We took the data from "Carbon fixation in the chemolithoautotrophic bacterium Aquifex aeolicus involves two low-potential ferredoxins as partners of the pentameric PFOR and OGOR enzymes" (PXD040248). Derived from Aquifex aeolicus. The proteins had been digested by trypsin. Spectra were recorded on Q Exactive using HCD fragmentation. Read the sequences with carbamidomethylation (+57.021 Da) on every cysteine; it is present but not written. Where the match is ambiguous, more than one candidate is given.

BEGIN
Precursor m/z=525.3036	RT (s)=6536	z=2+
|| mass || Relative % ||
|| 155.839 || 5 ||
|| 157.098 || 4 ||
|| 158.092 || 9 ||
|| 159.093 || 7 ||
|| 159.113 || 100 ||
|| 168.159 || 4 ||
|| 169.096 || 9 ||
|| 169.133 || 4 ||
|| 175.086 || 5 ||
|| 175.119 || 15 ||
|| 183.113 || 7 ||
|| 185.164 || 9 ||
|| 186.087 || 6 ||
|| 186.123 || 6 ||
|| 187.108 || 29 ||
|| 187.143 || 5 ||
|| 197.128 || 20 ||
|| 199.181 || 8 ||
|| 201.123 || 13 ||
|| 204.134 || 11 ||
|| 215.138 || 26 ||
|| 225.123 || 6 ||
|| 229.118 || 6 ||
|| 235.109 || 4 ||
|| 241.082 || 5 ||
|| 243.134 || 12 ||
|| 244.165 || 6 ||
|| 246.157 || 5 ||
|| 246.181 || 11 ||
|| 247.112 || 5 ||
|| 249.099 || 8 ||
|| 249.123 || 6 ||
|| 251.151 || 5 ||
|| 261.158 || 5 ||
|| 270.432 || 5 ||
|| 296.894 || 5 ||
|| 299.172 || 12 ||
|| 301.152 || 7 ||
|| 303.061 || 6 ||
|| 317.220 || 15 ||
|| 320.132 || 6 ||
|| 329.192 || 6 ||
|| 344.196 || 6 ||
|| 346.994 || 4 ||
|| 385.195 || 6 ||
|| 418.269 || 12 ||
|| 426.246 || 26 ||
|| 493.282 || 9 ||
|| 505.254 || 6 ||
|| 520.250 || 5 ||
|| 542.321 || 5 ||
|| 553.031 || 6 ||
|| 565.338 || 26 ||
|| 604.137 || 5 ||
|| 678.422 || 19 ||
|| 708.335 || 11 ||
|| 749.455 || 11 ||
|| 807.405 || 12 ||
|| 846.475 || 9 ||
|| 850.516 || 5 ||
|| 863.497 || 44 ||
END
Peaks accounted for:
204.134 → y2
317.220 → y3
418.269 → y4
565.338 → y5
678.422 → y6
749.455 → y7
863.497 → y8
187.108 → b2
301.152 → b3
846.475 → b8
186.123 → y2-H2O
169.096 → b2-H2O
159.113 → a2
158.092 → NA-CO internal
186.087 → NA internal
187.143 → TL-CO internal
197.128 → TL-H2O internal
215.138 → TL internal
249.123 → FT internal
299.172 → NAL internal
Sequence: SVNALFTLGK
Confidence: confident, 99%
Alternative assignments: none
PTMs: none
Theoretical neutral mass: 1048.5917 Da
Precursor mass error: +0.9 ppm
Explained intensity: 57%
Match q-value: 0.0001
Protein match: Flagellum-specific ATP synthase (fliI, O67531)
Species: Aquifex aeolicus
Observed mass: 1048.593 Da